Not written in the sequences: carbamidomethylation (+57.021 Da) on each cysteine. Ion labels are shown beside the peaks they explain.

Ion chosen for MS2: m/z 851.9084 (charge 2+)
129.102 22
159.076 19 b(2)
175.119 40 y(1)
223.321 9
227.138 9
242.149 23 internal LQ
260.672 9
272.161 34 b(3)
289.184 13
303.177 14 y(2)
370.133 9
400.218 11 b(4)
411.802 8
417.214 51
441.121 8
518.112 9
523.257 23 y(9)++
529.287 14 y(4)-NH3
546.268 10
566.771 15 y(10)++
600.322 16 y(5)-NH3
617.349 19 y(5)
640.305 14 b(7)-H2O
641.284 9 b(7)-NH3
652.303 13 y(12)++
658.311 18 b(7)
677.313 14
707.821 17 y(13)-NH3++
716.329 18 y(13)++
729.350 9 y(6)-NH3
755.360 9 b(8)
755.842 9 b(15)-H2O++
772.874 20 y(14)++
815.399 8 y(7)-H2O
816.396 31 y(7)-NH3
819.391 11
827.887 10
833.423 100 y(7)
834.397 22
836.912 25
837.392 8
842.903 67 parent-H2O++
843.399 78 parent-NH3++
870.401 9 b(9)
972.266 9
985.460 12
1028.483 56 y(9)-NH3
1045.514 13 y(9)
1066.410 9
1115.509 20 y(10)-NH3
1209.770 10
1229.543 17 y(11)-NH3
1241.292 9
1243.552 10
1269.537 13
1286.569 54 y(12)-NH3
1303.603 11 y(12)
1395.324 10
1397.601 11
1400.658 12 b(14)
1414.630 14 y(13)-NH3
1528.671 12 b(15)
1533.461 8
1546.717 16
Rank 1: SALQGNSPDSEASRQR, probability 0.99
Modifications: none
Chemical formula: C66H111N25O28
Bond coverage: 10 of 15
Neutral mass: 1701.802 Da

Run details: Sample conditions: run type: standard. The data were collected using HCD fragmentation. These are synthetic peptides, not a digest.